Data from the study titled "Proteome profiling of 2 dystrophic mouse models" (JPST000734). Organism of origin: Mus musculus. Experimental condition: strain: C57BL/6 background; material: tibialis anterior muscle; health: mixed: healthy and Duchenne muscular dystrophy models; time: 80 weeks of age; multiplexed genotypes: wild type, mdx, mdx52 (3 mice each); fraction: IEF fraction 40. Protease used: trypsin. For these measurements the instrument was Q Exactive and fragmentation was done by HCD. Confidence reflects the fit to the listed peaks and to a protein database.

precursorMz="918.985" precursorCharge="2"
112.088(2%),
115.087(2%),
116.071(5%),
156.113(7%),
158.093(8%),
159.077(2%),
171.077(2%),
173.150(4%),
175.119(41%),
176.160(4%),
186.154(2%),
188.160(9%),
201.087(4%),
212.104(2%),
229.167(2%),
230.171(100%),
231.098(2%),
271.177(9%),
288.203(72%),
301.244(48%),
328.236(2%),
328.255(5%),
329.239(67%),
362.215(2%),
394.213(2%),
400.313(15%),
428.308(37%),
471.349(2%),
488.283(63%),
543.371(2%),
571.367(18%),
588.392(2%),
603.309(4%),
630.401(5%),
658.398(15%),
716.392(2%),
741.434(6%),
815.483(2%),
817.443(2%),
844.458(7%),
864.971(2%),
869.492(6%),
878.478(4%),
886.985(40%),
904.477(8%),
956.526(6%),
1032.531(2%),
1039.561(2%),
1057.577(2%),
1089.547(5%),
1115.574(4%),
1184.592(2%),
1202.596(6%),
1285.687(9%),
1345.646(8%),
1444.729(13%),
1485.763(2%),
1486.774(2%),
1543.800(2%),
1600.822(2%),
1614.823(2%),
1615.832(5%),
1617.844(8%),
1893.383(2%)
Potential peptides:
  [TMT6plex]-VVETM[Oxidation]QSTLDAEIR (firm, 99%)
Monoisotopic mass: 1835.9502 Da
Share of listed intensity explained: 82%
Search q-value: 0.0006
From protein: Myosin-8 (Myh8, P13542)
Protein's organism: Mus musculus
Residues whose order the peaks leave open: E3-T4, A11-E12
Peak labels:
m/z 175.119: y1
m/z 288.203: y2
m/z 488.283: y4
m/z 603.309: y5
m/z 716.392: y6
m/z 817.443: y7
m/z 904.477: y8
m/z 1032.531: y9
m/z 329.239: b1
m/z 428.308: b2
m/z 658.398: b4
m/z 158.093: y1-NH3
m/z 271.177: y2-NH3
m/z 1115.574: y10-CH4SO
m/z 1444.729: y13-CH4SO
m/z 741.434: b5-CH4SO
m/z 869.492: b6-CH4SO
m/z 956.526: b7-CH4SO
m/z 1057.577: b8-CH4SO
m/z 1285.687: b10-CH4SO
m/z 1485.763: b12-CH4SO
m/z 301.244: a1
m/z 400.313: a2
m/z 630.401: a4
m/z 886.985: precursor-CH4SO++
m/z 201.087: internal AE
m/z 231.098: internal ET
m/z 112.088: immonium R-NH3
m/z 230.171: intact tag
m/z 1486.774: b12-CH4SO isotope